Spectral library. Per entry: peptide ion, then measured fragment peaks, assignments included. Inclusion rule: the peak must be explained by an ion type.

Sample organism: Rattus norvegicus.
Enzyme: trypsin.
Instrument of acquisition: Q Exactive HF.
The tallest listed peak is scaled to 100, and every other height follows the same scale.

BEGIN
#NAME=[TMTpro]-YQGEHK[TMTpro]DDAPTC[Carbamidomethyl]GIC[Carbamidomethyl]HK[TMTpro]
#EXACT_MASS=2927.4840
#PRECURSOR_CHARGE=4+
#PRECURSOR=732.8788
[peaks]
m/z 110.071 (I 10) H immonium
m/z 298.096 (I 3) C[Carbamidomethyl]H internal
m/z 305.215 (I 8) tag ion
m/z 331.144 (I 2) C[Carbamidomethyl]GI internal
m/z 431.252 (I 2) y4++
m/z 440.283 (I 6) a1
m/z 451.320 (I 33) y1
m/z 460.233 (I 2) b5++
m/z 583.971 (I 2) b10+++
m/z 588.379 (I 39) y2
m/z 596.337 (I 5) b2
m/z 617.654 (I 2) b11+++
m/z 653.358 (I 2) b3
m/z 665.333 (I 1) y9-H2O++
m/z 748.410 (I 41) y3
m/z 754.407 (I 4) a4
m/z 759.379 (I 2) y14+++
m/z 782.400 (I 13) b4
m/z 918.514 (I 13) y5
m/z 925.972 (I 2) b11++
m/z 1078.547 (I 11) y6
m/z 1158.074 (I 2) y15-H2O++
m/z 1179.592 (I 4) y7
m/z 1276.646 (I 29) y8
m/z 1347.684 (I 16) y9
m/z 1351.764 (I 6) b6
m/z 1462.709 (I 2) y10
m/z 1466.786 (I 15) b7
m/z 1581.815 (I 61) b8
m/z 1624.855 (I 8) a9
m/z 1652.852 (I 49) b9
m/z 1982.984 (I 4) a12
m/z 1992.960 (I 2) b12-H2O
m/z 2010.984 (I 9) b12
m/z 2068.003 (I 37) b13
m/z 2147.097 (I 8) y13
m/z 2313.121 (I 5) a15
m/z 2333.156 (I 5) y15
m/z 2341.119 (I 7) b15
m/z 2928.484 (I 100) precursor
END
Match confidence: 0.99

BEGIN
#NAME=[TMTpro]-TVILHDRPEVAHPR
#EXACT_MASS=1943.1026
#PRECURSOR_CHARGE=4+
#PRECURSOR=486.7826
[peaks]
m/z 110.071 (I 36) H immonium
m/z 112.087 (I 2) R-NH3 immonium
m/z 157.108 (I 2) y1-H2O
m/z 158.092 (I 2) y1-NH3
m/z 175.119 (I 7) y1
m/z 205.119 (I 1) y3++
m/z 251.151 (I 2) LH internal
m/z 253.093 (I 3) HD internal
m/z 255.145 (I 8) y2-NH3
m/z 272.172 (I 11) y2
m/z 305.215 (I 3) tag ion
m/z 366.175 (I 1) LHD internal
m/z 378.267 (I 2) a1
m/z 406.262 (I 30) b1
m/z 409.196 (I 2) HDR internal
m/z 409.231 (I 4) y3
m/z 477.336 (I 6) a2
m/z 505.331 (I 50) b2
m/z 522.281 (I 1) LHDR internal
m/z 561.833 (I 1) b7-NH3++
m/z 579.336 (I 5) y5
m/z 590.419 (I 3) a3
m/z 618.415 (I 25) b3
m/z 654.851 (I 1) y11-H2O++
m/z 690.368 (I 1) y6-H2O
m/z 731.499 (I 4) b4
m/z 805.436 (I 18) y7
m/z 944.504 (I 5) y8-NH3
m/z 961.533 (I 24) y8
m/z 1059.534 (I 7) y9-NH3
m/z 1076.560 (I 24) y9
m/z 1196.592 (I 13) y10-NH3
m/z 1213.619 (I 100) y10
m/z 1309.677 (I 8) y11-NH3
m/z 1326.703 (I 70) y11
m/z 1337.786 (I 2) a9
m/z 1365.783 (I 6) b9
m/z 1422.759 (I 2) y12-NH3
m/z 1439.787 (I 24) y12
m/z 1464.850 (I 2) b10
m/z 1507.893 (I 3) a11
m/z 1521.824 (I 1) y13-NH3
m/z 1535.889 (I 5) b11
m/z 1538.855 (I 12) y13
m/z 1944.114 (I 6) precursor
END
Match confidence: 0.99

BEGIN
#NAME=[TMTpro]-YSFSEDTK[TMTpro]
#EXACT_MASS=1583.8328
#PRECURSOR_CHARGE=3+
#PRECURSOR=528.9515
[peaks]
m/z 120.081 (I 88) F immonium
m/z 136.076 (I 3) Y immonium
m/z 189.087 (I 20) SE-CO internal
m/z 199.071 (I 12) SE-H2O internal
m/z 207.113 (I 5) SF-CO internal
m/z 217.082 (I 21) SE internal
m/z 217.096 (I 5) SF-H2O internal
m/z 227.066 (I 7) ED-H2O internal
m/z 235.108 (I 3) SF internal
m/z 245.077 (I 3) ED internal
m/z 305.215 (I 19) tag ion
m/z 314.099 (I 3) SED-H2O internal
m/z 332.109 (I 7) SED internal
m/z 440.283 (I 15) a1
m/z 451.320 (I 91) y1
m/z 468.278 (I 48) b1
m/z 527.315 (I 9) a2
m/z 534.357 (I 6) y2-H2O
m/z 537.300 (I 32) b2-H2O
m/z 552.368 (I 57) y2
m/z 555.310 (I 100) b2
m/z 649.384 (I 29) y3-H2O
m/z 667.395 (I 41) y3
m/z 674.384 (I 30) a3
m/z 684.368 (I 17) b3-H2O
m/z 702.379 (I 52) b3
m/z 761.416 (I 10) a4
m/z 771.400 (I 40) b4-H2O
m/z 778.427 (I 10) y4-H2O
m/z 789.411 (I 33) b4
m/z 796.438 (I 8) y4
m/z 865.460 (I 4) y5-H2O
m/z 883.471 (I 3) y5
m/z 890.457 (I 3) a5
m/z 900.450 (I 1) b5-H2O
m/z 918.454 (I 8) b5
m/z 1033.481 (I 8) b6
END
Match confidence: 0.99

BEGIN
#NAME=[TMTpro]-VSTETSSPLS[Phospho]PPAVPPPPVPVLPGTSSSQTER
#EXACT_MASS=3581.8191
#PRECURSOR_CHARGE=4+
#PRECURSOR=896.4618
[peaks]
m/z 155.081 (I 2) PG internal
m/z 167.118 (I 2) PP-CO internal
m/z 169.097 (I 2) PA internal
m/z 169.133 (I 14) VP-CO internal
m/z 175.119 (I 5) y1
m/z 195.113 (I 5) PP internal
m/z 197.128 (I 19) VP internal
m/z 266.150 (I 3) PPA internal
m/z 294.181 (I 6) VPP internal
m/z 310.212 (I 7) PVL internal
m/z 365.218 (I 5) PPAV internal
m/z 391.234 (I 11) VPPP internal
m/z 404.282 (I 4) b1
m/z 488.287 (I 33) PPPPV internal
m/z 491.317 (I 2) b2
m/z 620.296 (I 2) y5
m/z 707.331 (I 4) y6
m/z 721.403 (I 8) b4
m/z 794.362 (I 6) y7
m/z 822.451 (I 6) b5
m/z 891.471 (I 3) b6-H2O
m/z 909.483 (I 8) b6
m/z 952.431 (I 12) y9
m/z 968.522 (I 3) a7
m/z 978.506 (I 11) b7-H2O
m/z 996.516 (I 29) b7
m/z 1031.474 (I 7) y10-H2O
m/z 1032.460 (I 2) y10-NH3
m/z 1049.484 (I 100) y10
m/z 1162.569 (I 15) y11
m/z 1206.655 (I 3) b9
m/z 1261.640 (I 2) y12
m/z 1275.675 (I 20) b10-H3PO4
m/z 1358.691 (I 29) y13
m/z 1372.726 (I 11) b11-H3PO4
m/z 1469.776 (I 4) b12-H3PO4
m/z 1540.816 (I 19) b13-H3PO4
m/z 1554.812 (I 4) y15
m/z 1639.884 (I 47) b14-H3PO4
m/z 1651.862 (I 22) y16
m/z 1736.938 (I 4) b15-H3PO4
m/z 1748.913 (I 8) y17
m/z 1845.968 (I 23) y18
END
Match confidence: 0.98